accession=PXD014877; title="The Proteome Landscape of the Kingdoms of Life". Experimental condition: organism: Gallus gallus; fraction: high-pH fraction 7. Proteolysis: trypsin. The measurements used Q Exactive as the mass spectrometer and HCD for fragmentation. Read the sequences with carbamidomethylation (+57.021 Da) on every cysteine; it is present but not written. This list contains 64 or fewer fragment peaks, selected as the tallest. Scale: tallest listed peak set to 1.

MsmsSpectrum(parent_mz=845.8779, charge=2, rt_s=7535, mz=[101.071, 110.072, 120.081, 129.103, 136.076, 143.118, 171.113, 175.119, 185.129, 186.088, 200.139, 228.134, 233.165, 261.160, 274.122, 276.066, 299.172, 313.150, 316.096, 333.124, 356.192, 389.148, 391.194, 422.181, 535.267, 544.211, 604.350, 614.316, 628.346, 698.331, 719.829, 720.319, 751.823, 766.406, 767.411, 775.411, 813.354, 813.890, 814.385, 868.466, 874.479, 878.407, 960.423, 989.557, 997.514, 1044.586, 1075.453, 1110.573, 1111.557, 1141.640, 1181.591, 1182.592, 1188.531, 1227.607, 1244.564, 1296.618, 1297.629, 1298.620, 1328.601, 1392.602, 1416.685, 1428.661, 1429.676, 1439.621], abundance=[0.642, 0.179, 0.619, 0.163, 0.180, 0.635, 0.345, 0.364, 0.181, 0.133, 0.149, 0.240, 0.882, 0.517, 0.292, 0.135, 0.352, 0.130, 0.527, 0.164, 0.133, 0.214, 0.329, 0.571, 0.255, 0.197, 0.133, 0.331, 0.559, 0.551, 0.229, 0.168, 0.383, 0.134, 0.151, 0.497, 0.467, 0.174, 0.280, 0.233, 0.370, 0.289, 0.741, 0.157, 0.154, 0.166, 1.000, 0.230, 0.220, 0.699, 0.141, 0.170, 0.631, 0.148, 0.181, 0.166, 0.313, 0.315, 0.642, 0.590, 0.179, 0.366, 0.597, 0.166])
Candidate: AVQGM(+15.99)LDFDYICSR
Match probability: 99%
Modifications: oxidation on M5
Elemental formula: C72H111N19O24S2
Error: -4.6 ppm
Intensity explained: 45%
Bonds covered: 11 of 13
Stretches of unproven order: A1-V2, C12-S13
Fragment assignments:
  1075.453 y8
  960.423 y7
  1328.601 y11-CH4SO
  101.071 immonium Q
  143.118 a2
  1188.531 y9
  120.081 immonium F
  1392.602 y11
  422.181 y3
  698.331 y5
  813.354 y6
  751.823 y12-H2O(2+)
  175.119 y1
  299.172 b3
  171.113 b2
  878.407 b8
  535.267 y4
  136.076 immonium Y
  333.124 int(QGM(+15.99))
  356.192 b4